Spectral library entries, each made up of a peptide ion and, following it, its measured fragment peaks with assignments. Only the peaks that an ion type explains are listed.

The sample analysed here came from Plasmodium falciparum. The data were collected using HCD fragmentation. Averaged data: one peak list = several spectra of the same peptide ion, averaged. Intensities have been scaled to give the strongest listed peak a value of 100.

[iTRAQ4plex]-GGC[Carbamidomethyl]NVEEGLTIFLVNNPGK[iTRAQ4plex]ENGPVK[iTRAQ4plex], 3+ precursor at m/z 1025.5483
(254.1506;14) (int(GPV));(261.1594;14) (int(IF));(291.2154;69) (y1);(419.1851;19) (b3)
(487.3376;20) (y3);(533.2275;70) (b4);(544.3589;33) (y4);(604.3008;31) (a5)
(607.3617;100) (y9 2+);(632.2955;71) (b5);(658.4031;25) (y5);(664.3825;28) (y10 2+)
(721.4053;26) (y11 2+);(761.3398;50) (b6);(770.9406;16) (y12 2+);(787.4446;19) (y6)
(827.4821;15) (y13 2+);(890.3823;46) (b7);(901.0154;17) (y14 2+);(901.5176;21) (y14 2+ iso1)
(947.4027;53) (b8);(1019.5447;25) (parent-H2O 3+);(1019.8759;71) (parent-NH3 3+);(1060.4852;34) (b9)
(1116.6613;14) (y8);(1143.5222;46) (b10-H2O);(1144.5109;20) (b10-NH3);(1161.5337;27) (b10)
(1256.6088;21) (b11-H2O);(1274.6189;17) (b11);(1441.8075;20) (y11)
Confidence in the match: secure

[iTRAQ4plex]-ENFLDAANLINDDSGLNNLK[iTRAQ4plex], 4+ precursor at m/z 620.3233
(145.1077;12) (intact tag);(186.0862;9) (int(AN));(200.1384;17) (int(NL-CO));(228.1333;16) (int(NL))
(229.0919;9) (int(NN));(230.0762;17) (int(ND));(274.1509;6) (b1);(291.2135;100) (y1)
(345.1032;8) (int(NDD));(388.1933;12) (b2);(404.2974;42) (y2);(501.3139;8) (y3-NH3)
(507.2650;16) (a3);(518.3403;30) (y3);(535.2613;52) (b3);(615.3566;17) (y4-NH3)
(632.3836;33) (y4);(648.3460;24) (b4);(745.4720;6) (y5);(763.3729;91) (b5)
(802.4914;14) (y6);(834.4096;54) (b6);(872.5015;6) (y7-NH3);(889.5200;10) (y7)
(905.4475;32) (b7);(1004.5547;7) (y8);(1019.4900;40) (b8);(1119.5778;7) (y9)
(1132.5735;11) (b9)
Confidence in the match: secure

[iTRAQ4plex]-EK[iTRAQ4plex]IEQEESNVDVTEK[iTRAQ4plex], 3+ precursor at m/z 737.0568
(145.1086;9) (intact tag);(291.2142;47) (y1);(394.7407;24) (b4 2+);(402.2466;30) (y2-H2O)
(420.2571;24) (y2);(458.7698;42) (b5 2+);(521.3044;99) (y3);(523.2910;75) (b6 2+)
(546.3481;16) (b2);(578.8071;8) (b7-H2O 2+);(579.3008;13) (b7-NH3 2+);(587.8123;100) (b7 2+)
(602.3632;8) (y4-H2O);(620.3728;67) (y4);(622.3230;32) (b8-H2O 2+);(631.3280;58) (b8 2+)
(659.4324;13) (b3);(679.3445;30) (b9-H2O 2+);(688.3498;61) (b9 2+);(731.0510;9) (parent-H2O 3+)
(731.3816;20) (parent-NH3 3+);(735.3994;91) (y5);(786.8866;10) (b11-NH3 2+);(788.4746;18) (b4)
(795.3976;29) (b11 2+);(834.4684;20) (y6);(916.5328;10) (b5);(948.5085;9) (y7)
(1035.5413;8) (y8)
Confidence in the match: secure